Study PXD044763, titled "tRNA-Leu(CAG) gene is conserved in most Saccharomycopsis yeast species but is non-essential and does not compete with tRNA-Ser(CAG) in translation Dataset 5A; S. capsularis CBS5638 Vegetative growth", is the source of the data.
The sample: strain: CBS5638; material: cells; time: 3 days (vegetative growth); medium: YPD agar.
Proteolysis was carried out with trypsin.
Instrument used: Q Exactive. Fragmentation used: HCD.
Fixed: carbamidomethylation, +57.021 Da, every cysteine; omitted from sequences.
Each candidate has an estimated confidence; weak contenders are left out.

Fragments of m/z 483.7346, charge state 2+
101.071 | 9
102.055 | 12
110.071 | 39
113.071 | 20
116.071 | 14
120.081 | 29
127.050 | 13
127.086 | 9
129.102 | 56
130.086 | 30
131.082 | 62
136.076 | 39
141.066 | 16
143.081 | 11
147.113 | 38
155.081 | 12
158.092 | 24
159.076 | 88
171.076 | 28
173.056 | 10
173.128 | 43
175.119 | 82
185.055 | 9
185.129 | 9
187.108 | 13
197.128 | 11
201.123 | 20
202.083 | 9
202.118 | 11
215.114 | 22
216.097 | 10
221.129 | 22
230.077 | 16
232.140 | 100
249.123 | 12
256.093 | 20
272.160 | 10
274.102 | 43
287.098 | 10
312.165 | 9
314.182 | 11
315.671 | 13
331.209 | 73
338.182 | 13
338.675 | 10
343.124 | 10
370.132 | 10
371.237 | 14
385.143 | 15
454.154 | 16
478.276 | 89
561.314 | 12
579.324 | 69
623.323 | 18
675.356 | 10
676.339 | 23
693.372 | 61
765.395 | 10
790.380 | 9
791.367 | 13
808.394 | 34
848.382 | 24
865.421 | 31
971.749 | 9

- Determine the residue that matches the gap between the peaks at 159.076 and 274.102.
  Subtraction gives 115.026, which matches the residue mass of aspartate (D) (115.027).

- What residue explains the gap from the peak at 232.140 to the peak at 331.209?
  The gap comes to 99.069. The residue that fits is valine (V), residue mass 99.068.

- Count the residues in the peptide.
  Number of residues: 9.

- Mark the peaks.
    175.119 y1
  232.140 y2
  331.209 y3
  478.276 y4
  579.324 y5
  693.372 y6
  808.394 y7
  865.421 y8
  159.076 b2
  274.102 b3
  158.092 y1-NH3
  215.114 y2-NH3
  314.182 y3-NH3
  561.314 y5-H2O
  675.356 y6-H2O
  676.339 y6-NH3
  338.182 y6-H2O^2+
  338.675 y6-NH3^2+
  790.380 y7-H2O
  791.367 y7-NH3
  848.382 y8-NH3
  141.066 b2-H2O
  256.093 b3-H2O
  370.132 b4-H2O
  131.082 a2
  173.056 int GD
  202.083 int DN-CO
  216.097 int NT
  221.129 int TF-CO
  230.077 int DN
  249.123 int TF
  287.098 int GDN
  120.081 F immonium

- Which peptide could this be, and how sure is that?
  TGDNTFVGR (0.99)

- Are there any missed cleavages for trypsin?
  No missed cleavages.

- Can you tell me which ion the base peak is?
  The identity of the m/z 232.140 peak is y2: the last 2 residues (GR), charge 1+.

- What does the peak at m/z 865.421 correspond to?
  Peak m/z 865.421 -> y8: the last 8 residues (GDNTFVGR), charge 1+.

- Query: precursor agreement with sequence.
  m/z calculated: 483.7356. Resulting error: -2.1 ppm.